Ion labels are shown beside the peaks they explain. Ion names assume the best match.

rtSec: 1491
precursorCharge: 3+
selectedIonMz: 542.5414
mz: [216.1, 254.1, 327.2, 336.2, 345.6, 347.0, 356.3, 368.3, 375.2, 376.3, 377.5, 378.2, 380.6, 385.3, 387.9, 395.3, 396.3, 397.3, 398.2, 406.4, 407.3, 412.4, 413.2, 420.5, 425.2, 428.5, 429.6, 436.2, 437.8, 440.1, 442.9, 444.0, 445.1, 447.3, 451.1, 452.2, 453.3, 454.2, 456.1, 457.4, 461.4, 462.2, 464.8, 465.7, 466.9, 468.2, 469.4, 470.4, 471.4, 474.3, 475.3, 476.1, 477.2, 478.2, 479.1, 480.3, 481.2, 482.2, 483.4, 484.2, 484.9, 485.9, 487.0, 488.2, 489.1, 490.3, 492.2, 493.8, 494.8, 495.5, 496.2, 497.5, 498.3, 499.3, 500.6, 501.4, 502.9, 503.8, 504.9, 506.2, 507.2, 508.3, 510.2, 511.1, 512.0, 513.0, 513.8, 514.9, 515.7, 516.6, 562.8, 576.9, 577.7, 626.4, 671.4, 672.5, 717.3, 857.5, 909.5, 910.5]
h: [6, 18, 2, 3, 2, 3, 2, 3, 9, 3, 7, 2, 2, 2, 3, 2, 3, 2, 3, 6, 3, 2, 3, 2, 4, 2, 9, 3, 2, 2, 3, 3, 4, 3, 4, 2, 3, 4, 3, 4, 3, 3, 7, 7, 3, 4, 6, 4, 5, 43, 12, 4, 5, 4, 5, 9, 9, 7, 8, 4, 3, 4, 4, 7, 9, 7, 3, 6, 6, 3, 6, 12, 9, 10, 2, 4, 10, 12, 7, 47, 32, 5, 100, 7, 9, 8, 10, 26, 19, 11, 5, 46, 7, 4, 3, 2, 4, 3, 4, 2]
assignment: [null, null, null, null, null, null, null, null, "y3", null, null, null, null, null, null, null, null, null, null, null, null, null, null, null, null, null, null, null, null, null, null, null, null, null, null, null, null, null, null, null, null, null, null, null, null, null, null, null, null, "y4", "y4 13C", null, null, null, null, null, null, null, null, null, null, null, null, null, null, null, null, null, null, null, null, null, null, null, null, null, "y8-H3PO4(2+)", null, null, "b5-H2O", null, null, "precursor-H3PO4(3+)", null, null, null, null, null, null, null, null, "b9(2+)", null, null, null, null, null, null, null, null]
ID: HADAEM(+15.99)T(+79.97)GY(+79.97)VVTR - 95%
Modifications: oxidation on M6, phosphorylation on T7 and phosphorylation on Y9
Cleavages seen: 2 of 12
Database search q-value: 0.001

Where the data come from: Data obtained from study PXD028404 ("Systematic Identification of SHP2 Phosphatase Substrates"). The sample was prepared from Homo sapiens. EGF-stimulated HEK293 cells; tryptic digestion; phosphopeptides enriched by PolyMAC after immunoprecipitation, or by PT66 pY antibody plus PolyMAC for global analysis; LC-MS/MS on LTQ Orbitrap Velos; Proteome Discoverer 2.2. Recorded for this sample: strain: HEK293 SHP2 knockout; material: cells; genotype: wild-type SHP2; treatment: EGF; extract: global, PT66 phosphotyrosine antibody and PolyMAC enrichment. The protease used was trypsin. Setup: LTQ Orbitrap Velos, CID. MS2 resolution: low (0.5 m/z tolerance).